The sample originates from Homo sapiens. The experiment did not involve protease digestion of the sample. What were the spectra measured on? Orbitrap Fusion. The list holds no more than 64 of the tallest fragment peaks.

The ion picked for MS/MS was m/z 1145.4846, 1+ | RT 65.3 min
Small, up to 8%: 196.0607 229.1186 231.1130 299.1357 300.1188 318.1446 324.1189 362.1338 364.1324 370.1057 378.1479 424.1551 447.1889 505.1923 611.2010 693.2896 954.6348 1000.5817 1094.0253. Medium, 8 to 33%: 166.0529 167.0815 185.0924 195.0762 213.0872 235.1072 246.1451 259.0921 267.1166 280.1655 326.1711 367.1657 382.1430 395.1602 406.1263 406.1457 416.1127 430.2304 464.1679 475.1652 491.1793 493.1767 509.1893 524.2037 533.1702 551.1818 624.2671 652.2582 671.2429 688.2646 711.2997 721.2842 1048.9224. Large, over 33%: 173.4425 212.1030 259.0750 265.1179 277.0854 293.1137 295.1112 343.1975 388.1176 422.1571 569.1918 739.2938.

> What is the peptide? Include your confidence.
YEEM(+15.99)FSPNI, near certain

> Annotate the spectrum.
* 246.15 = y2
* 343.20 = y3
* 430.23 = y4
* 293.11 = b2
* 422.16 = b3
* 569.19 = b4
* 505.19 = b4-CH4SO
* 551.18 = b4-H2O
* 652.26 = b5-CH4SO
* 739.29 = b6-CH4SO
* 265.12 = a2
* 299.14 = int SPN
* 364.13 = int M(+15.99)FS-H2O
* 382.14 = int M(+15.99)FS
* 388.12 = int EEM(+15.99)-H2O
* 406.13 = int EEM(+15.99)
* 406.15 = int EM(+15.99)F-H2O
* 424.16 = int EM(+15.99)F

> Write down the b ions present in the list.
b2, b3 and b4.

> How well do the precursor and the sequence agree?
Expected m/z 1145.4820; deviation +2.3 ppm.

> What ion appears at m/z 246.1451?
You are looking at y2 at m/z 246.1451, which corresponds to the last 2 residues (NI), charge 1+.

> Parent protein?
G2/mitotic-specific cyclin-B2 (CCNB2, O95067), residues 222 to 230.